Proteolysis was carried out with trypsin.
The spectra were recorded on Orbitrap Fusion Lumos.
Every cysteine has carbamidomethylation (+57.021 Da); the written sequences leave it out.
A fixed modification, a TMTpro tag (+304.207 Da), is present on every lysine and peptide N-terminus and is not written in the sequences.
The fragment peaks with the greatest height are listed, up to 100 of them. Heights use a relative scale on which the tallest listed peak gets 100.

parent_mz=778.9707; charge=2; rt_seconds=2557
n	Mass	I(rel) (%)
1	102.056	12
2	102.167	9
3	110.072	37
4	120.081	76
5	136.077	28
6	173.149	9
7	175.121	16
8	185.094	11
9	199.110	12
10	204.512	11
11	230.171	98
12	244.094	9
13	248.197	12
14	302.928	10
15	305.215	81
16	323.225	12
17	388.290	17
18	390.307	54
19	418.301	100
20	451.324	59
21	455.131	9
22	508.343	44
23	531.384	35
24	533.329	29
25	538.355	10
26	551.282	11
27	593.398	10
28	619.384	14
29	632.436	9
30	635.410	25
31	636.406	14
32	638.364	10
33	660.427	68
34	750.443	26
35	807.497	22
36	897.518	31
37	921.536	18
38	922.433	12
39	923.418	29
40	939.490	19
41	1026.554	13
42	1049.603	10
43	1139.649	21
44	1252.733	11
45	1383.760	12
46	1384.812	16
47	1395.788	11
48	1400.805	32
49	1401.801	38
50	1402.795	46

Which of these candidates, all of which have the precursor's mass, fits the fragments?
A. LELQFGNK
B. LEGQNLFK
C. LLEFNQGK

It's C: LLEFNQGK. Matching the b and y ions to the spectrum gives 5 for A, 3 for B and 13 for C.

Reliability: 99%
Peak assignments:
102.056: imm(E)
120.081: imm(F)
305.215: whole tag
390.307: a1
418.301: b1
451.324: y1
508.343: y2
531.384: b2
619.384: y3-NH3
632.436: a3
636.406: y3
660.427: b3
750.443: y4
807.497: b4
897.518: y5
921.536: b5
1026.554: y6
1049.603: b6
1139.649: y7